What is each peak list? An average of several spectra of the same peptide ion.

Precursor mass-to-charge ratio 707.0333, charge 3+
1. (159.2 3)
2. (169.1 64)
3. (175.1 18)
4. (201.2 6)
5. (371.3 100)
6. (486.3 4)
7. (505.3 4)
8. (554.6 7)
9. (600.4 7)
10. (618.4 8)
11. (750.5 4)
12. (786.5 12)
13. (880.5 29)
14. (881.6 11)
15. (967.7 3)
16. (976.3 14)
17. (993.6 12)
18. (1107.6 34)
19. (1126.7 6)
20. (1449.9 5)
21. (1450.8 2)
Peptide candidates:
1. PAIEMEDLINLLHGSDPVR | fairly confident
Backbone bonds with an ion: 8 of 18 | Residues whose order the peaks leave open: P1-A2, I3-D7, L12-S15, P17-V18
Assignments:
| m/z | ion |
|---|---|
| 175.1 | y1 |
| 371.3 | y3 |
| 486.3 | y4 |
| 880.5 | y8 |
| 993.6 | y9 |
| 1107.6 | y10 |
| 554.6 | y10(2+) |
| 976.3 | y17(2+) |
| 169.1 | b2 |
| 786.5 | b7 |
| 1126.7 | b10 |
| 750.5 | y7-NH3 |
| 881.6 | y8 13C |

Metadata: The sample originates from Zea mays. Fragmentation was carried out by HCD. The fragment scans are low resolution (about ±0.5 m/z).